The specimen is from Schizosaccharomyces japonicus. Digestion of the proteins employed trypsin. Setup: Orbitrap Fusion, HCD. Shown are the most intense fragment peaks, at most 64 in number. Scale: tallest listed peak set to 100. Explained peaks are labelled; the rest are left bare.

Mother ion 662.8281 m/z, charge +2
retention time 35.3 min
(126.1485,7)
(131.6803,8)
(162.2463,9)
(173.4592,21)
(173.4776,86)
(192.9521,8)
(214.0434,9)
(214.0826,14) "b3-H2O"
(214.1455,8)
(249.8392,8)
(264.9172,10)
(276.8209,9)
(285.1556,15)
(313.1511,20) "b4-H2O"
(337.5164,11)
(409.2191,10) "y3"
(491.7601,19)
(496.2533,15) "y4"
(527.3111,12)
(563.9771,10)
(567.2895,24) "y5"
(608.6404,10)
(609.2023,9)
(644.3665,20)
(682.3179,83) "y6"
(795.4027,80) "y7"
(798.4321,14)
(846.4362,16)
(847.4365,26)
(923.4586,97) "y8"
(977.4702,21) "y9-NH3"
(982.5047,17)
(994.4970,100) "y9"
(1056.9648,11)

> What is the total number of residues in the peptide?
Residues: 13.

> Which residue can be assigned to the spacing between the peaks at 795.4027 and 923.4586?
The gap equals 128.0559 and corresponds to glutamine (Q), which has a residue mass of 128.0586.

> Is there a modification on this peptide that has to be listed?
No, there is none to report.

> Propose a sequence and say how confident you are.
SGSVAQLDASFSR
Certainty: 0.99

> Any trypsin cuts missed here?
It has none.

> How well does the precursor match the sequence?
Since the calculated m/z is 662.8282, the error works out to -0.2 ppm.

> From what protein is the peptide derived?
ARF GTPase activating protein (glo3, B6K6Q3), residues 338 to 350.

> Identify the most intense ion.
m/z 994.4970 is identified as y9, representing the last 9 residues (AQLDASFSR), charge 1+.